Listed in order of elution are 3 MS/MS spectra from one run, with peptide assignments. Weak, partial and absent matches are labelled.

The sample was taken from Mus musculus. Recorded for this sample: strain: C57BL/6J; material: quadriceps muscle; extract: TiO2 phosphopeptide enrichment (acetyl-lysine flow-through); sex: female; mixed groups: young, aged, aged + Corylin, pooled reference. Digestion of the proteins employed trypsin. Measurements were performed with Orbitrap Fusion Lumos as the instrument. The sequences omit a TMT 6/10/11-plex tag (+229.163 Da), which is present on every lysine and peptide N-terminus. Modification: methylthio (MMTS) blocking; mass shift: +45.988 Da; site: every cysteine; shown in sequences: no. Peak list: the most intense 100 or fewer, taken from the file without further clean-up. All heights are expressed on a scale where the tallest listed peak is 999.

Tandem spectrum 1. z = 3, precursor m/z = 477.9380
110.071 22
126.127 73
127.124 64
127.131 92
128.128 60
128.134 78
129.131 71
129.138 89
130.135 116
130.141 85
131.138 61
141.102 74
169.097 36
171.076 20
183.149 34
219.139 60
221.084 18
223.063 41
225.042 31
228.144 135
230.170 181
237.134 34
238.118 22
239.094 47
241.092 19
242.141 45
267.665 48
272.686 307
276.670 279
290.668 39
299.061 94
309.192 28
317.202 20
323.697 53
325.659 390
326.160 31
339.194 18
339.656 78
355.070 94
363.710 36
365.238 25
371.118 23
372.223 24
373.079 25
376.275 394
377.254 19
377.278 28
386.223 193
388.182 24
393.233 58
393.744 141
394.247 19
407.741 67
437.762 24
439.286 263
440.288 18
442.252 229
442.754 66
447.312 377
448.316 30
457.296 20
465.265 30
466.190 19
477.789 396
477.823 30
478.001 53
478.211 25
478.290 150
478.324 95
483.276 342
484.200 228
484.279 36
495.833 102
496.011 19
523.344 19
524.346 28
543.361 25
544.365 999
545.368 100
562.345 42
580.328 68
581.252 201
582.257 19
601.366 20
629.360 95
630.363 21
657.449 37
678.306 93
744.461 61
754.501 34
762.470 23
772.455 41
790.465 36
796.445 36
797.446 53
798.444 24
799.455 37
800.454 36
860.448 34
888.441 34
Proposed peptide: SS[Phospho]PPPLPAK [firm, 98%]
Calculated mass: 1430.7940 Da; Protein: Pleckstrin homology-like domain family B member 1 (Phldb1, Q6PDH0)
Peak annotations: 376.275 y1 +K; 447.312 y2 +A; 544.365 y3 +P; 272.686 y3^2+; 657.449 y4 +L; 754.501 y5 +P; 317.202 b1 +S; 484.200 b2 +S[Phospho]; 581.252 b3 +P; 678.306 b4 +P; 888.441 b6 +PL; 386.223 b2-H3PO4; 466.190 b2-H2O; 483.276 b3-H3PO4; 580.328 b4-H3PO4; 790.465 b6-H3PO4; 860.448 a6; 141.102 int(PA-CO); 169.097 int(PA); 230.170 tag ion; 126.127 tag reporter; 127.124 tag reporter; 127.131 tag reporter; 128.128 tag reporter; 128.134 tag reporter; 129.131 tag reporter; 129.138 tag reporter; 130.135 tag reporter; 130.141 tag reporter; 131.138 tag reporter; 377.278 y1 M+1; 448.316 y2 M+1; 484.279 b3-H3PO4 M+1; 545.368 y3 M+1; 582.257 b3 M+1

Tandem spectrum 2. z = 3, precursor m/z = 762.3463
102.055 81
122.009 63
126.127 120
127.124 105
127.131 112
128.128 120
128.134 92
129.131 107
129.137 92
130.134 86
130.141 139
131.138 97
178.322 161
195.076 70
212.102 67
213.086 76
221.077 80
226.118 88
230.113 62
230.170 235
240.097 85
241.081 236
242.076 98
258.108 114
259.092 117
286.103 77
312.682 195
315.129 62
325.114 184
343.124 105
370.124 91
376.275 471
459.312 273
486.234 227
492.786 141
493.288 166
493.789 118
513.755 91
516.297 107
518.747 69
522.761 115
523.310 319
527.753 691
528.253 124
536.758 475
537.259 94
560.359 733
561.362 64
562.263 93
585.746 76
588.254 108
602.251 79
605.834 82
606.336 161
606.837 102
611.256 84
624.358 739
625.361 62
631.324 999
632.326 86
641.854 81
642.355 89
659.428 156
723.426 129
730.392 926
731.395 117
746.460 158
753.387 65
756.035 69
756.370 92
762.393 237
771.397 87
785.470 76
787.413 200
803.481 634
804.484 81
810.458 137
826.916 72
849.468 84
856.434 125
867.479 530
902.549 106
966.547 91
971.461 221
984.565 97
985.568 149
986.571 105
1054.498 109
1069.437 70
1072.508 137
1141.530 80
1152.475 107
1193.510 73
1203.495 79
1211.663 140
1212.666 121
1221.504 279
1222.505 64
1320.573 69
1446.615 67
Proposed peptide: ATNDVGS[Phospho]DTCVGSVTM[Oxidation]K [firm, 99%]
Calculated mass: 2284.0192 Da; Protein: Titin (Ttn, A2ASS6)
Peak annotations: 376.275 y1 +K; 523.310 y2 +M[Oxidation]; 624.358 y3 +T; 312.682 y3^2+; 723.426 y4 +V; 810.458 y5 +S; 867.479 y6 +G; 966.547 y7 +V; 516.297 b3 +ATN; 631.324 b4 +D; 730.392 b5 +V; 787.413 b6 +G; 1069.437 b8 +S[Phospho]D; 459.312 y2-CH4SO; 560.359 y3-CH4SO; 659.428 y4-CH4SO; 746.460 y5-CH4SO; 803.481 y6-CH4SO; 849.468 y6-H2O; 902.549 y7-CH4SO; 856.434 b7-H3PO4; 971.461 b8-H3PO4; 1072.508 b9-H3PO4; 1152.475 b9-H2O; 1221.504 b10-H3PO4; 1320.573 b11-H3PO4; 230.170 tag ion; 126.127 tag reporter; 127.124 tag reporter; 127.131 tag reporter; 128.128 tag reporter; 128.134 tag reporter; 129.131 tag reporter; 129.137 tag reporter; 130.134 tag reporter; 130.141 tag reporter; 131.138 tag reporter; 561.362 y3-CH4SO M+1; 625.361 y3 M+1; 632.326 b4 M+1; 731.395 b5 M+1; 804.484 y6-CH4SO M+1; 1222.505 b10-H3PO4 M+1

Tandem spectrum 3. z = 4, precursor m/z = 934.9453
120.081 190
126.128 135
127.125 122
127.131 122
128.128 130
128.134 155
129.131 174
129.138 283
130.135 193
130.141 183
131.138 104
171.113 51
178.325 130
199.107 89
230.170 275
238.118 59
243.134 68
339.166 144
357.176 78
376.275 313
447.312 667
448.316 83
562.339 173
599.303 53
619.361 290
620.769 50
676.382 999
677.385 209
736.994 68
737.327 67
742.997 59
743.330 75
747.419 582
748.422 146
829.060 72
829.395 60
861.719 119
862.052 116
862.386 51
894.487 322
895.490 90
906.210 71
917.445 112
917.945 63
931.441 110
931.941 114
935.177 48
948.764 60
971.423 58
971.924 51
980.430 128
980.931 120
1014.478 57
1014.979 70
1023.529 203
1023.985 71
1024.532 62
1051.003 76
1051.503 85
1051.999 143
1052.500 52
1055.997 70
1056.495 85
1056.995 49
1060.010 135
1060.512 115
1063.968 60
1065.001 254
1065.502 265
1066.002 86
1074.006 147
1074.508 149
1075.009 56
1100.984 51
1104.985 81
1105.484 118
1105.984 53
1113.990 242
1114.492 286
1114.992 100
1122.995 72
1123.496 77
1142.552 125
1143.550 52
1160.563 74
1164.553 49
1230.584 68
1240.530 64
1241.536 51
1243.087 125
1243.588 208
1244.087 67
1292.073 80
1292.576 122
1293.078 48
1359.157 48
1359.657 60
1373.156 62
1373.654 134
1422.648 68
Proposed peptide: HRS[Phospho]NSFSDEREFSAPSTPTGTLEFAGGDAK [tentative, 55%]; else HRSNS[Phospho]FSDEREFSAPSTPTGTLEFAGGDAK [speculative, 25%]; else HRSNSFS[Phospho]DEREFSAPSTPTGTLEFAGGDAK [speculative, 15%]
The fragments leave the site open.
Protein: AHNAK nucleoprotein (Ahnak, E9Q616)
Peak annotations (top candidate): 376.275 y1 +K; 447.312 y2 +A; 562.339 y3 +D; 619.361 y4 +G; 676.382 y5 +G; 747.419 y6 +A; 894.487 y7 +F; 1023.529 y8 +E; 1240.530 b8; 620.769 b8^2+; 980.430 b14^2+; 1122.995 b17^2+ +PST; 1142.552 b8-H3PO4; 931.441 b14-H3PO4^2+; 971.423 b14-H2O^2+; 1074.006 b17-H3PO4^2+; 1113.990 b17-H2O^2+; 1292.073 b21-H2O^2+; 1373.156 b23-H3PO4^2+; 171.113 int(TP-CO); 199.107 int(TP); 243.134 int(LE); 357.176 int(APST); 599.303 int(PTGTLE); 120.081 imm F; 230.170 tag ion; 126.128 tag reporter; 127.125 tag reporter; 127.131 tag reporter; 128.128 tag reporter; 128.134 tag reporter; 129.131 tag reporter; 129.138 tag reporter; 130.135 tag reporter; 130.141 tag reporter; 131.138 tag reporter; 448.316 y2 M+1; 677.385 y5 M+1; 748.422 y6 M+1; 895.490 y7 M+1; 931.941 b14-H3PO4^2+ M+1; 971.924 b14-H2O^2+ M+1; 980.931 b14^2+ M+1; 1024.532 y8 M+1; 1074.508 b17-H3PO4^2+ M+1; 1075.009 b17-H3PO4^2+ M+2; 1114.492 b17-H2O^2+ M+1; 1114.992 b17-H2O^2+ M+2; 1123.496 b17^2+ M+1; 1143.550 b8-H3PO4 M+1; 1241.536 b8 M+1; 1292.576 b21-H2O^2+ M+1; 1293.078 b21-H2O^2+ M+2; 1373.654 b23-H3PO4^2+ M+1